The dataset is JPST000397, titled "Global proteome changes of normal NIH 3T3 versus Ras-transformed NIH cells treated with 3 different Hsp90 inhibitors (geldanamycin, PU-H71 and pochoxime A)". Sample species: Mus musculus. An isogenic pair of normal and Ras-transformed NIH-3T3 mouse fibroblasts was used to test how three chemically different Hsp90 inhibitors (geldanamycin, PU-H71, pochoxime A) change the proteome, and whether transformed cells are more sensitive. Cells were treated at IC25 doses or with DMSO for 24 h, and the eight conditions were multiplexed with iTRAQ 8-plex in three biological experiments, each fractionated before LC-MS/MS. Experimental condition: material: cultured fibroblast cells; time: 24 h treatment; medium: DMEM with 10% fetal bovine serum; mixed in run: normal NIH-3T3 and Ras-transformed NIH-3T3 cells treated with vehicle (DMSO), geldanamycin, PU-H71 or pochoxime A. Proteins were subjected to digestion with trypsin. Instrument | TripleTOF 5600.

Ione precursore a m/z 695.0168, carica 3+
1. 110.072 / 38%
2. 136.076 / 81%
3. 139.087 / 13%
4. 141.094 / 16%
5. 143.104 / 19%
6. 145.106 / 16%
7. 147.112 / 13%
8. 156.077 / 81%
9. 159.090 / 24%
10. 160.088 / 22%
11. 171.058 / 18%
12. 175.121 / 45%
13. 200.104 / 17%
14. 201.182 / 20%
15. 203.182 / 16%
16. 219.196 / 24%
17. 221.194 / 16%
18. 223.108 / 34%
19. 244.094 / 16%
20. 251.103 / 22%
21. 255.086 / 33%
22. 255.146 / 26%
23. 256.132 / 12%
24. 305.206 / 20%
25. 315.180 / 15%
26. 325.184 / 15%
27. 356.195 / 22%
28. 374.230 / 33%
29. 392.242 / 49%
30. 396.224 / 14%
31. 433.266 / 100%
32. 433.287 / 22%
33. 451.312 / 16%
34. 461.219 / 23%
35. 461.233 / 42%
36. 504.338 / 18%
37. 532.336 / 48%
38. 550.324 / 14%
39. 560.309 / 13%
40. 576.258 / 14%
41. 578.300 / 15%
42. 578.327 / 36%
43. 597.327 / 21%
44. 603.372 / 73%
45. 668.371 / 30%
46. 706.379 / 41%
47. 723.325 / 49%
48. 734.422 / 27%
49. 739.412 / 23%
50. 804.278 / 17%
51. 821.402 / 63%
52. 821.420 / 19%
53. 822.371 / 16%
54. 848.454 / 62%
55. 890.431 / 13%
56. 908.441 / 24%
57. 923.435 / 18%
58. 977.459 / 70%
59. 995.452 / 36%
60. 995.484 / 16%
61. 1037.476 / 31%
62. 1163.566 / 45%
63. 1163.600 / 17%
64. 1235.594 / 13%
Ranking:
- (+304.21)-SWQDSSVSYAAGALTVH	high, 99%
Mods: an iTRAQ 8-plex tag on the N-terminus | Chemical formula: C85[13C]7H139N24[15N]O30 | Precursor error: -1.9 ppm | Intensity explained: 40% | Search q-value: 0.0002 | Source protein: Protein MEMO1 (Memo1, Q91VH6) | Residues: 281-297 | Residues whose order the peaks leave open: V7-Y9, G12-L14
Fragment ions: 156.08 y1+, 255.15 y2+, 356.20 y3+, 597.33 y6+, 668.37 y7+, 739.41 y8+, 392.24 b1+, 578.33 b2+, 706.38 b3+, 821.40 b4+, 908.44 b5+, 995.48 b6+, 560.31 b2-H2O+, 890.43 b5-H2O+, 977.46 b6-H2O+, 1163.57 b8-H2O+, 550.32 a2+, 200.10 int(AAG), 110.07 immonium H, 136.08 immonium Y, 159.09 immonium W